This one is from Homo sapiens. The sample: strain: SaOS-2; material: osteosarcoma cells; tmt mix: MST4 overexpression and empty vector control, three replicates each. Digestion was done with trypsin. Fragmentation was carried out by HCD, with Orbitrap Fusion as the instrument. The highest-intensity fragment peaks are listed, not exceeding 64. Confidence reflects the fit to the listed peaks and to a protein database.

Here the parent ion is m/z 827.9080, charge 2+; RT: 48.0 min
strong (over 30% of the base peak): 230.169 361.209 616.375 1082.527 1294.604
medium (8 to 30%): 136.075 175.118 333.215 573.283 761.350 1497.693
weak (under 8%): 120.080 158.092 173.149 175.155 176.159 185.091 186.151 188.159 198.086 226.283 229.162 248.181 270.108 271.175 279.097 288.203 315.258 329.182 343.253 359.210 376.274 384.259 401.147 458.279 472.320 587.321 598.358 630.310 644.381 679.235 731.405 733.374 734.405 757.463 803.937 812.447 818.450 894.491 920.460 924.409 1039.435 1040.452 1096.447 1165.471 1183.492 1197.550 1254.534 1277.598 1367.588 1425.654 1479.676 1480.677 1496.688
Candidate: [TMT6plex]-MPN[Deamidated]GMYDGSALIR
Conf.: almost certain
Formula: C68[13C]4H116N17[15N]O22S2
Calculated mass: 1653.8058 Da
Protein: Chromodomain-helicase-DNA-binding protein 4 (CHD4, Q14839)
Residues: 1035-1047
Protein's organism: Homo sapiens
Measured neutral mass: 1653.801 Da
Peak labels: 230.169 = tag ion, 616.375 = y6, 1082.527 = y10, 1294.604 = y12, 361.209 = b1, 333.215 = a1, 175.118 = y1, 573.283 = b3, 761.350 = b5, 136.075 = Y immonium, 1039.435 = b7, 1254.534 = b10, 271.175 = y2-NH3, 270.108 = int PN[Deamidated]G, 1197.550 = y11, 630.310 = b4, 1183.492 = b9, 679.235 = int PN[Deamidated]GMYD, 731.405 = y7, 158.092 = y1-NH3, 1480.677 = b12, 279.097 = int YD, 924.409 = b6, 329.182 = int GSAL, 288.203 = y2, 401.147 = int PN[Deamidated]GM, 384.259 = y3-NH3, 1165.471 = b9-H2O, 472.320 = y4, 1096.447 = b8, 598.358 = y6-H2O